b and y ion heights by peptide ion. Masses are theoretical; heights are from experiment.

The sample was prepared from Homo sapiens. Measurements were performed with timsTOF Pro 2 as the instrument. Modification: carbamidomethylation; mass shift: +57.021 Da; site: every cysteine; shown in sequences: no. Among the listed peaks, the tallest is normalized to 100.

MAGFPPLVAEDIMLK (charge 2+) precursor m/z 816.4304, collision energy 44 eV
(407.175, 41) [b4]
(504.321, 76) [y4]
(619.348, 71) [y5]
(748.391, 61) [y6]
(819.428, 100) [y7]
(918.496, 84) [y8]
(1128.539, 52) [b11]
(1128.633, 7) [y10]
(1225.686, 31) [y11]

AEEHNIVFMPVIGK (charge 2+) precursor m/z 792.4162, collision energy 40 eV
(204.134, 70) [y2]
(317.218, 92) [y3]
(467.188, 79) [b4]
(513.340, 31) [y5]
(581.231, 66) [b5]
(644.380, 70) [y6]
(694.315, 75) [b6]
(791.448, 39) [y7]
(793.384, 100) [b7]
(890.517, 38) [y8]
(940.452, 83) [b8]
(1003.601, 33) [y9]
(1071.493, 29) [b9]
(1117.644, 49) [y10]
(1267.614, 43) [b11]

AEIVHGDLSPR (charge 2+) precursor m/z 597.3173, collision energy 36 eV
(272.172, 56) [y2]
(314.171, 54) [b3]
(359.204, 48) [y3]
(472.288, 100) [y4]
(550.298, 46) [b5]
(587.315, 53) [y5]
(644.336, 89) [y6]
(722.347, 37) [b7]
(781.395, 74) [y7]
(835.431, 38) [b8]
(880.464, 96) [y8]
(922.463, 33) [b9]
(993.548, 5) [y9]

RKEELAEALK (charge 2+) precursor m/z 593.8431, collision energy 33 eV
(331.234, 79) [y3]
(460.277, 90) [y4]
(644.398, 91) [y6]
(727.410, 74) [b6]
(773.440, 74) [y7]
(856.452, 100) [b7]
(927.489, 95) [b8]
(1030.578, 97) [y9]
(1040.573, 47) [b9]

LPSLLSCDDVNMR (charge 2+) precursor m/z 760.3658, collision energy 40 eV
(298.176, 93) [b3]
(306.159, 74) [y2]
(411.260, 57) [b4]
(519.271, 46) [y4]
(524.344, 94) [b5]
(634.298, 60) [y5]
(749.325, 25) [y6]
(909.355, 59) [y7]
(996.387, 100) [y8]
(1109.471, 52) [y9]
(1222.555, 42) [y10]
(1309.588, 11) [y11]

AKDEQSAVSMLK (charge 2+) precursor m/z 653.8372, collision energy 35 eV
(260.197, 38) [y2]
(315.166, 43) [b3]
(391.237, 39) [y3]
(444.209, 31) [b4]
(478.269, 94) [y4]
(572.267, 41) [b5]
(577.338, 36) [y5]
(648.375, 23) [y6]
(659.299, 23) [b6]
(730.337, 14) [b7]
(735.407, 68) [y7]
(829.405, 27) [b8]
(863.466, 67) [y8]
(916.437, 32) [b9]
(992.508, 35) [y9]
(1047.478, 31) [b10]
(1107.535, 100) [y10]
(1160.562, 30) [b11]

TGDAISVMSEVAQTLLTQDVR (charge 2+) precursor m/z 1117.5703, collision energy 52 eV
(274.103, 68) [b3]
(345.140, 64) [b4]
(458.225, 49) [b5]
(517.273, 70) [y4]
(545.257, 100) [b6]
(618.321, 51) [y5]
(644.325, 70) [b7]
(731.405, 70) [y6]
(775.365, 52) [b8]
(844.489, 29) [y7]
(862.398, 42) [b9]
(945.536, 68) [y8]
(991.440, 37) [b10]
(1073.595, 51) [y9]
(1144.632, 59) [y10]
(1161.546, 58) [b12]
(1243.700, 84) [y11]
(1372.743, 29) [y12]
(1459.775, 51) [y13]

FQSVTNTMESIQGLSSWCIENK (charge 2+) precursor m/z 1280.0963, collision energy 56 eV
(276.134, 100) [b2]
(462.235, 85) [b4]
(503.282, 73) [y4]
(663.313, 77) [y5]
(909.413, 46) [b8]
(1023.456, 27) [y8]
(1038.456, 29) [b9]
(1193.562, 46) [y10]
(1321.620, 32) [y11]
(1521.737, 65) [y13]

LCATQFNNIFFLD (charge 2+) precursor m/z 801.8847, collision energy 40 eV
(345.159, 46) [b3]
(541.266, 29) [y4]
(574.265, 100) [b5]
(721.334, 32) [b6]
(768.393, 24) [y6]
(835.377, 33) [b7]
(949.420, 61) [b8]
(1062.504, 45) [b9]
(1209.572, 24) [b10]
(1329.647, 25) [y11]

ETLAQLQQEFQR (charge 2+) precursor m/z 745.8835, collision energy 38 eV
(231.098, 18) [b2]
(303.178, 38) [y2]
(344.182, 38) [b3]
(415.219, 20) [b4]
(450.246, 58) [y3]
(543.277, 41) [b5]
(579.289, 57) [y4]
(656.361, 33) [b6]
(707.347, 100) [y5]
(784.420, 15) [b7]
(835.406, 96) [y6]
(912.479, 6) [b8]
(948.490, 98) [y7]
(1041.521, 18) [b9]
(1076.548, 70) [y8]
(1147.585, 75) [y9]
(1188.589, 17) [b10]
(1260.670, 15) [y10]

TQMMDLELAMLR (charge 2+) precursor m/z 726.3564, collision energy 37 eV
(230.114, 77) [b2]
(361.154, 36) [b3]
(419.243, 63) [y3]
(490.281, 53) [y4]
(603.365, 100) [y5]
(607.221, 45) [b5]
(720.305, 38) [b6]
(732.407, 73) [y6]
(845.491, 94) [y7]
(960.518, 81) [y8]
(1091.559, 59) [y9]
(1222.599, 40) [y10]

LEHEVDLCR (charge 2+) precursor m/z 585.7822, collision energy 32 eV
(380.193, 30) [b3]
(448.234, 24) [y3]
(509.235, 14) [b4]
(563.261, 25) [y4]
(662.329, 32) [y5]
(723.331, 22) [b6]
(791.372, 100) [y6]
(928.431, 24) [y7]

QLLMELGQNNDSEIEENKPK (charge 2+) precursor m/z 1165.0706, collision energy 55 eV
(355.234, 70) [b3]
(486.274, 48) [b4]
(615.317, 58) [b5]
(615.346, 62) [y5]
(728.401, 53) [b6]
(744.389, 84) [y6]
(913.481, 69) [b8]
(1073.547, 100) [y9]
(1256.594, 60) [b11]
(1416.660, 31) [y12]